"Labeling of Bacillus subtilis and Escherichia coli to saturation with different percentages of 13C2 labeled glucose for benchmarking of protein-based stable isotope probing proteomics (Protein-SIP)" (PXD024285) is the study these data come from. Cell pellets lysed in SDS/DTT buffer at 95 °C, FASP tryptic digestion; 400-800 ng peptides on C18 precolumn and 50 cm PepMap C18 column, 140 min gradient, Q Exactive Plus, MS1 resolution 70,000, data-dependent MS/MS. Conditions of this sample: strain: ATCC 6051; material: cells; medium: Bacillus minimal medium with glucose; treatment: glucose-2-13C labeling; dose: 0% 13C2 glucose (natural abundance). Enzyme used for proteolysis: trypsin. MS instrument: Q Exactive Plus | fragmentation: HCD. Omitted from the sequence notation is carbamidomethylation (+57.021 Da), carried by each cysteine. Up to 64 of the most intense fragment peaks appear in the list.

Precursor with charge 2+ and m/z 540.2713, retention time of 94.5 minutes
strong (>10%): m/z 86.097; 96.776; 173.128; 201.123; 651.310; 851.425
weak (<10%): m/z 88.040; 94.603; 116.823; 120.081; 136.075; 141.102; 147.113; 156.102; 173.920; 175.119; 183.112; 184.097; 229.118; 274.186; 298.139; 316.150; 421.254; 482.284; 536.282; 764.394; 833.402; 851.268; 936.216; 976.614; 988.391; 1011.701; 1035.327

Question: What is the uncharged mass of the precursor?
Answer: Mass (neutral) 1078.528 Da, computed as (m/z − 1.00728) × 2.

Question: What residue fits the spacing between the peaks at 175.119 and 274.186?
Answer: Here the gap is 99.067, a match for valine (V) with its residue mass of 99.068.

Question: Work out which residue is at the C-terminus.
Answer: R, arginine.

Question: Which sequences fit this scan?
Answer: DISLDDFVR [99%]

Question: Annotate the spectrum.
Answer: L/I immonium at 86.097 | a1 at 88.040 | F immonium at 120.081 | y1 at 175.119 | a2 at 201.123 | b2 at 229.118 | y2 at 274.186 | b3-H2O at 298.139 | b3 at 316.150 | y3 at 421.254 | y4 at 536.282 | y5 at 651.310 | y6 at 764.394 | y7 at 851.425

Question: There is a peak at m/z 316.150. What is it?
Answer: m/z 316.150 represents b3, namely the first 3 residues (DIS), charge 1+.

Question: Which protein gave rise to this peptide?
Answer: Carboxypeptidase 1 (ypwA, P50848, Bacillus subtilis), residues 329 to 337.

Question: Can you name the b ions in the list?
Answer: b2 and b3.

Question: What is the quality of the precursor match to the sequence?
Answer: The computed m/z is 540.2720; the error is therefore -1.3 ppm.